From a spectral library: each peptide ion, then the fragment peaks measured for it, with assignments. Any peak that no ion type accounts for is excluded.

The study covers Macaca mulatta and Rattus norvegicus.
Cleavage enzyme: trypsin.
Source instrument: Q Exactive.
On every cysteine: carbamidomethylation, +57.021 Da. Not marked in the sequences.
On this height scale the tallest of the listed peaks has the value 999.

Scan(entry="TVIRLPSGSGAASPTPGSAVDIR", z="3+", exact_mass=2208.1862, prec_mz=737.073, peak_list=[(173.128, 300, "a2"), (175.120, 215, "y1"), (201.123, 243, "b2"), (288.202, 880, "y2"), (407.722, 298, "y8++"), (475.773, 143, "b10-H2O++"), (484.775, 135, "b10++"), (520.297, 121, "b11++"), (717.388, 188, "y7"), (814.441, 942, "y8"), (870.444, 455, "y19++"), (915.477, 133, "y9"), (968.560, 274, "b10"), (994.529, 117, "y10-H2O"), (1012.543, 999, "y10"), (1039.590, 259, "b11"), (1082.626, 129, "a12"), (1099.579, 217, "y11"), (1110.636, 230, "b12"), (1169.668, 161, "a13"), (1197.664, 388, "b13"), (1395.762, 68, "b15")])
ID confidence: high